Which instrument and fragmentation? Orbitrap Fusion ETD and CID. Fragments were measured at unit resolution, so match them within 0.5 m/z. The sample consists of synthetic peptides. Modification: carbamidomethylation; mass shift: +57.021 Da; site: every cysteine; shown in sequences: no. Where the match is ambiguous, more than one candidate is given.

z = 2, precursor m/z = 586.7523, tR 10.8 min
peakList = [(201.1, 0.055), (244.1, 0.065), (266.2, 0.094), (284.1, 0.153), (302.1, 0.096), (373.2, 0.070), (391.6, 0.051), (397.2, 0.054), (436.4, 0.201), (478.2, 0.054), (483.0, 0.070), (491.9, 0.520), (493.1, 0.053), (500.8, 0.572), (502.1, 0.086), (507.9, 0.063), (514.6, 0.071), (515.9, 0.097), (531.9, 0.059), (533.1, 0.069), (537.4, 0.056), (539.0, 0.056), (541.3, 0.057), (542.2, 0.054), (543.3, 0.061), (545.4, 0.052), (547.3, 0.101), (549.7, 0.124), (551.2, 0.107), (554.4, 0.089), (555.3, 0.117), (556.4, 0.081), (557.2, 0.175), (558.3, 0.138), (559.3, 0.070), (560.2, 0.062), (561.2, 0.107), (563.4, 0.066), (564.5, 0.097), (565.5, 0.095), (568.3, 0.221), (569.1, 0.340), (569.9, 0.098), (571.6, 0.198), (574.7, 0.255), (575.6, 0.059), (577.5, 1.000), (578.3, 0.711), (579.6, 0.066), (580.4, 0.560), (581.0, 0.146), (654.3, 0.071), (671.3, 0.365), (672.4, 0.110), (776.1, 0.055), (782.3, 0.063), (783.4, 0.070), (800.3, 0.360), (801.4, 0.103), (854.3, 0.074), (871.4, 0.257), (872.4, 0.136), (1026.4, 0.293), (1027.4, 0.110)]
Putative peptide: GDEAENCIHK (firm)
Formula: C46H73N15O19S
Error: -2.3 ppm
Share of listed intensity explained: 51%
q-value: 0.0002
Precursor neutral mass: 1171.490 Da
Explained peaks:
397.2	y3
557.2	y4
671.3	y5
800.3	y6
871.4	y7
436.4	y7(2+)
500.8	y8(2+)
302.1	b3
373.2	b4
502.1	b5
776.1	b7
1026.4	b9
266.2	y2-H2O
654.3	y5-NH3
782.3	y6-H2O
783.4	y6-NH3
854.3	y7-NH3
491.9	y8-H2O(2+)
284.1	y2 or b3-H2O
577.5	prec-H2O(2+)
672.4	y5 isotope
801.4	y6 isotope
872.4	y7 isotope
1027.4	b9 isotope